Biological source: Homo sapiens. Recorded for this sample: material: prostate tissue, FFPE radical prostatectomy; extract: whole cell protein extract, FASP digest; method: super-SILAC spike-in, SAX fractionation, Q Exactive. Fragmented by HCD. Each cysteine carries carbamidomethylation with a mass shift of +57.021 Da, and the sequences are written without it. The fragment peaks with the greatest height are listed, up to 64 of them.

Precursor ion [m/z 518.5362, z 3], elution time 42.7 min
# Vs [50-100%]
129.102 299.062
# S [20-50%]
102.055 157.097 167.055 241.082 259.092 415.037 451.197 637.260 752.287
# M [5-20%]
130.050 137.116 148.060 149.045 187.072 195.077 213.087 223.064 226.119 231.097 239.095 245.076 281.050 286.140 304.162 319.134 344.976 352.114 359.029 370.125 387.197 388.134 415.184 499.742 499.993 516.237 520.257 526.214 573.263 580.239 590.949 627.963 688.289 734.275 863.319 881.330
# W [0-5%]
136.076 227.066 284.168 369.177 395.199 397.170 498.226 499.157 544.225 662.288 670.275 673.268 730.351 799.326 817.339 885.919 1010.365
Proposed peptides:
#1 GVEEEEEDGEM[Oxidation]RE (secure, 99%)
Theoretical neutral mass: 1552.5835 Da | Precursor mass error: +2.1 ppm | Intensity explained: 49% | Bond coverage: 11 of 12 | From protein: Small nuclear ribonucleoprotein F (SNRPF, P62306) | Residues: 74-86 | Species: Homo sapiens | Precursor neutral mass: 1552.587 Da | Residues whose order the peaks leave open: G1-V2
Peaks accounted for:
y(1): 148.060
y(2): 304.162
y(3): 451.197
y(4): 580.239
y(5): 637.260
y(5)++: 319.134
y(6): 752.287
y(7): 881.330
y(8): 1010.365
b(2): 157.097
b(3): 286.140
b(4): 415.184
b(5): 544.225
b(6): 673.268
y(1)-H2O: 130.050
y(3)-CH4SO: 387.197
y(4)-CH4SO: 516.237
y(5)-CH4SO: 573.263
y(6)-CH4SO: 688.289
y(6)-H2O: 734.275
y(7)-H2O: 863.319
b(4)-H2O: 397.170
b(5)-H2O: 526.214
a(2): 129.102
int(EEE-H2O): 370.125
int(EEE): 388.134
imm E: 102.055